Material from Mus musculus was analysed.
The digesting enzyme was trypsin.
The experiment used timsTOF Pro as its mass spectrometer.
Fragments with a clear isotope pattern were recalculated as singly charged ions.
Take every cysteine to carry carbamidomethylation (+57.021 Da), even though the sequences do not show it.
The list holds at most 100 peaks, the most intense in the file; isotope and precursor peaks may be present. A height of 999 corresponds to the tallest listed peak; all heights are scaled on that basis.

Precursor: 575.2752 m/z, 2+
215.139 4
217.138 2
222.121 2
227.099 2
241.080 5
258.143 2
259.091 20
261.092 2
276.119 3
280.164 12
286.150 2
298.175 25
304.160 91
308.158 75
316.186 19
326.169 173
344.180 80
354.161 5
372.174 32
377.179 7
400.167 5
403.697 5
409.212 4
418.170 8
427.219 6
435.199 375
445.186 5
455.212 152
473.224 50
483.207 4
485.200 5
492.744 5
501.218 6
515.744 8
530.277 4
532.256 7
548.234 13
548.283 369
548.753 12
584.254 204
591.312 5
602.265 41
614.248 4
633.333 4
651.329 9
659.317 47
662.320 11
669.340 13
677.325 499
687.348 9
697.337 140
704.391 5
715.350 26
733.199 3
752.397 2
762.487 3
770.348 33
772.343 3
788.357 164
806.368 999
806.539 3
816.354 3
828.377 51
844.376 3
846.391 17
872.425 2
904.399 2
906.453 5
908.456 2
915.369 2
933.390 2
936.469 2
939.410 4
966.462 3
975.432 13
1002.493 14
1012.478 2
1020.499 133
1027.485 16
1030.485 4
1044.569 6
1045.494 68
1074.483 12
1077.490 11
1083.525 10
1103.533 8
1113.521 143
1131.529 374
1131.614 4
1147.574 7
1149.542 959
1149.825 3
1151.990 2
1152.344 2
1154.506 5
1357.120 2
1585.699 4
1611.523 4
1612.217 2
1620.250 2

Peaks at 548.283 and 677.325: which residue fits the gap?
The spacing of 129.042 matches glutamate (E), whose residue mass is 129.043.

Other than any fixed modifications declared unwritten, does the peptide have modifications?
Yes, modified as follows: hydroxyisobutyrylation on K2.

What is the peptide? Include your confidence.
1) EK(+86.04)EELMER [90%]

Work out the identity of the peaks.
- 241.080: int EE-H2O
- 259.091: int EE
- 261.092: int ME
- 286.150: y2-H2O
- 304.160: y2
- 316.186: a2
- 326.169: b2-H2O
- 344.180: b2
- 372.174: int EEL
- 418.170: y3-NH3
- 435.199: y3
- 455.212: b3-H2O
- 473.224: b3
- 530.277: y4-H2O
- 548.283: y4
- 584.254: b4-H2O
- 602.265: b4
- 659.317: y5-H2O
- 677.325: y5
- 697.337: b5-H2O
- 715.350: b5
- 788.357: y6-H2O
- 806.368: y6
- 828.377: b6-H2O
- 846.391: b6
- 975.432: b7
- 1002.493: y7-H2O
- 1020.499: y7
- 1149.542: p

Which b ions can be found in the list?
b2, b3, b4, b5, b6 and b7.

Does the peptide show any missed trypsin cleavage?
Zero missed sites.

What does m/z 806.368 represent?
m/z 806.368, ion y6, the last 6 residues (EELMER), charge 1+.